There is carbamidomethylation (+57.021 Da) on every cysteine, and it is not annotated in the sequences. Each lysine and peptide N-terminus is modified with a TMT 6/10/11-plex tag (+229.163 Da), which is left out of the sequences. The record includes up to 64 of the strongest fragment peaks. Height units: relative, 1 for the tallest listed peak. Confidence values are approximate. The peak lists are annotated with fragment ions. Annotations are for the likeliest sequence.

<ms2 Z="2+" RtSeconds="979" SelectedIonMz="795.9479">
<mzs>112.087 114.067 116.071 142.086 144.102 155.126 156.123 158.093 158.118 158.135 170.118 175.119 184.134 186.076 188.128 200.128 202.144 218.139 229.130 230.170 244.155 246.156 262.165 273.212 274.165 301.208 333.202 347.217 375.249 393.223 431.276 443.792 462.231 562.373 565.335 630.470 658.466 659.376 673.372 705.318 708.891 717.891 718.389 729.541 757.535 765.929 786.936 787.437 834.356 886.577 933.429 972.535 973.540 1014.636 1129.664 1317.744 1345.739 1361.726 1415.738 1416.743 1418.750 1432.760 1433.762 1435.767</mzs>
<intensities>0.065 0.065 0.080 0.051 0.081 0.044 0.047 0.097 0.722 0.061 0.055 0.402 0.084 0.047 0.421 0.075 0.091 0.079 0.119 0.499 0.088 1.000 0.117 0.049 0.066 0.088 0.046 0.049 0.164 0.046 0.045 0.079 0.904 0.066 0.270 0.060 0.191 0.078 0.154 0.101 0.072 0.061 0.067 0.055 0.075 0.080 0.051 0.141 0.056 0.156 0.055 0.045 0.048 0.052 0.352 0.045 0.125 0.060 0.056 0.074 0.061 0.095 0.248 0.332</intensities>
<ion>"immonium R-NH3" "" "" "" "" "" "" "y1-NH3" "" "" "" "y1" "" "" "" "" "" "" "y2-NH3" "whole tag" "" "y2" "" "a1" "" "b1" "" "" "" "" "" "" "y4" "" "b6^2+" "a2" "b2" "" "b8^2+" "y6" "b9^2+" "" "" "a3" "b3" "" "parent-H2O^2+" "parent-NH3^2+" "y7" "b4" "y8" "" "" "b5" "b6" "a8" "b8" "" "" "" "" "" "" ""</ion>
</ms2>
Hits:
#1 AKVEQDSEAR (99%)
Mods: only the fixed ones
Molecular formula: C61[13C]8H117N17[15N]2O23
Monoisotopic mass: 1589.8779 Da
Intensity explained: 56%
From protein: Serine beta-lactamase-like protein LACTB, mitochondrial (Lactb, Q9EP89)
Taxon: Mus musculus
Neutral mass: 1589.881 Da
Order not fixed by the main ion series: S7-E8

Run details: In terms of species, the sample is from Mus musculus. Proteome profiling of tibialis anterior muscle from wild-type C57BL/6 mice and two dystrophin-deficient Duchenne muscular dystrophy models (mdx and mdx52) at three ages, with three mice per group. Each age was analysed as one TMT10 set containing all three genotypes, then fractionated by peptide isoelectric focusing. Sample conditions: strain: C57BL/6 background; material: tibialis anterior muscle; health: mixed: healthy and Duchenne muscular dystrophy models; time: 16 weeks of age; multiplexed genotypes: wild type, mdx, mdx52 (3 mice each); fraction: IEF fraction 65. Cleaved with trypsin. The measurements used Q Exactive as the mass spectrometer and HCD for fragmentation.